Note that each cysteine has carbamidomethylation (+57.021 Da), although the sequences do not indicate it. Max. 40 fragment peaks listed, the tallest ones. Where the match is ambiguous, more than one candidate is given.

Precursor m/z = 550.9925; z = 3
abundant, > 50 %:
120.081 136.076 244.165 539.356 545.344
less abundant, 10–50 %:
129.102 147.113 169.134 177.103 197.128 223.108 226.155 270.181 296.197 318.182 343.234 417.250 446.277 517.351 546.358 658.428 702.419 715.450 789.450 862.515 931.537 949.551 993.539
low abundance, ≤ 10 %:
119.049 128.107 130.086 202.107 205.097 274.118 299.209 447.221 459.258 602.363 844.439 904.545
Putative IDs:
  KGIFVIGFSYPVVPK (0.99)
Modified residues: none | Precursor error: +0.7 ppm | Share of listed intensity explained: 91% | From protein: 2-amino-3-ketobutyrate coenzyme A ligase, mitochondrial (Gcat, O88986) | Location: 366-380 | Protein's organism: Mus musculus | Measured neutral mass: 1649.956 Da
Peak assignments:
m/z 244.165: y2
m/z 120.081: F immonium
m/z 136.076: Y immonium
m/z 545.344: b5
m/z 539.356: y5
m/z 197.128: internal-PV
m/z 715.450: b7
m/z 296.197: internal-PVV
m/z 270.181: y5^2
m/z 789.450: y7
m/z 169.134: internal-PV-28
m/z 343.234: y3
m/z 658.428: b6
m/z 129.102: y1-18
m/z 446.277: b4
m/z 177.103: internal-GF-28
m/z 147.113: y1
m/z 949.551: b9
m/z 931.537: b9-18
m/z 702.419: y6
m/z 517.351: a5
m/z 226.155: y2-18
m/z 862.515: b8
m/z 993.539: y9
m/z 417.250: internal-GIFV
m/z 318.182: internal-GIF
m/z 299.209: b3
m/z 205.097: internal-GF
m/z 130.086: y1-17
m/z 459.258: internal-YPVV
m/z 447.221: internal-SYPV

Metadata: Species of origin: Mus musculus. Peptides were produced with trypsin as the protease. The fragmentation method was HCD.